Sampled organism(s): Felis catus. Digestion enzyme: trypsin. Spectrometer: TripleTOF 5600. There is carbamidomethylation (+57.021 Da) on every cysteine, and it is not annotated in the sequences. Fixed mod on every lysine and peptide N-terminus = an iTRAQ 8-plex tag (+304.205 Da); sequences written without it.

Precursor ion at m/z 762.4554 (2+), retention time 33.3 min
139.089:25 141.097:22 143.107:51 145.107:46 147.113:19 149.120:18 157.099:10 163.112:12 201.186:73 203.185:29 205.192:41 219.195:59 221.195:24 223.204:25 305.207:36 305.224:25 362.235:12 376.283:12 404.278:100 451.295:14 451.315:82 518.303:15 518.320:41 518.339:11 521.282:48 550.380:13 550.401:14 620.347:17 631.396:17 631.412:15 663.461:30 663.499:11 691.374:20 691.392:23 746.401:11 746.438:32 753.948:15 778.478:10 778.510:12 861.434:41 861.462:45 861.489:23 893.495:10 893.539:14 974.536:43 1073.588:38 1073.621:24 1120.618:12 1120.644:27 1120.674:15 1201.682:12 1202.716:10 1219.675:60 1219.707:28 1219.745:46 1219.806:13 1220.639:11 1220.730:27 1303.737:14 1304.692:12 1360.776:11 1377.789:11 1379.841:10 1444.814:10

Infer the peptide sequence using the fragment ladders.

A precursor at m/z 762.4554 with charge 2+ means a neutral mass of 1522.896 Da.

y series read C-terminus first; origin at water plus a proton (19.018):
y1 451.315: +432.297 = K(+304.21)
y2 550.380: +99.065 = V
y3 663.461: +113.081 = L/I
y? 1120.644: +457.183 = an unassigned stretch
Remaining mass between the last y ion and MH+: 403.26 = V with the terminal +304.21

b series, read from the N-terminus, starting from a proton (1.007):
b1 404.278: +403.271 = V with the terminal +304.21
b2 518.320: +114.042 = N
b3 631.412: +113.092 = L/I
b4 746.438: +115.026 = D
b5 861.462: +115.024 = D
b6 974.536: +113.074 = L/I
b7 1073.621: +99.085 = V
Subtracting water and the last b ion from MH+: 432.27 = K(+304.21)

The peptide matched here is VNIDDLVK; its mass is calculated as 1522.918 Da. Note that the steps do not separate L from I.

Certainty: 0.99
Identified fragments: a_1 (376.283), b_1 (404.278), y_1 (451.315), b_2 (518.320), y_2 (550.380), b_3 (631.412), y_3 (663.461), b_4 (746.438), prec-NH3++ (753.948), y_4 (778.510), b_5 (861.462), y_5 (893.539), b_6 (974.536), b_7 (1073.621), y_7 (1120.644)